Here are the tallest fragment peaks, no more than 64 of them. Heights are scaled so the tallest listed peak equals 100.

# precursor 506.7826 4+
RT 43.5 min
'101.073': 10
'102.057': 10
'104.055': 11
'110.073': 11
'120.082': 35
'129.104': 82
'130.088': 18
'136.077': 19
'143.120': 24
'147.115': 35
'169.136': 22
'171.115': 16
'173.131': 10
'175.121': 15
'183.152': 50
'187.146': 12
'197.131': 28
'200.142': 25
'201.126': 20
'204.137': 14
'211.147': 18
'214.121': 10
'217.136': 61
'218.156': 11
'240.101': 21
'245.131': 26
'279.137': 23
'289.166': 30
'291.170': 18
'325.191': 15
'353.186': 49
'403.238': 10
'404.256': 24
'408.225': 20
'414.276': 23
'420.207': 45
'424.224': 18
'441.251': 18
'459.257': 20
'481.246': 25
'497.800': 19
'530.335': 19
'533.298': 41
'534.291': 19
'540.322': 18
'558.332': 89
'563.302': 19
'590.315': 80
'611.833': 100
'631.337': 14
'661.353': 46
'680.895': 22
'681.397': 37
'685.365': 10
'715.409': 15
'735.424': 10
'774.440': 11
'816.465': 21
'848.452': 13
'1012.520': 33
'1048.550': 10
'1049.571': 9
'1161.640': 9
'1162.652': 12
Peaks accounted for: 147.12 y1 +K; 530.34 y5; 1012.52 y9; 563.30 y10^2 +L; 611.83 y11^2 +P; 408.23 y11^3; 685.37 y12^2 +F; 459.26 b5; 558.33 b6 +V; 129.10 y1-18; 130.09 y1-17; 200.14 y2-18; 201.13 y2-17; 441.25 b5-18; 540.32 b6-18; 497.80 b10-18^2; 101.07 immonium Q; 102.06 immonium E; 110.07 immonium H; 120.08 immonium F
Interpretation: KTAASVPFPLSEEHAQLAK - 0.90
Modifications: none
Chemical formula: C91H146N24O28
Mass error: +13.5 ppm
Matched intensity: 37%
Cleavages seen: 8 of 18
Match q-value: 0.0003
Precursor neutral mass: 2023.101 Da
Order not shown by the fragments: K1-S5, S11-H14, A15-A18

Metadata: Experimental condition: material: bacterial cells; medium: meat simulation medium; time: exponential growth phase. Digestion of the proteins employed trypsin. How were the spectra acquired? On Q Exactive HF-X, using HCD.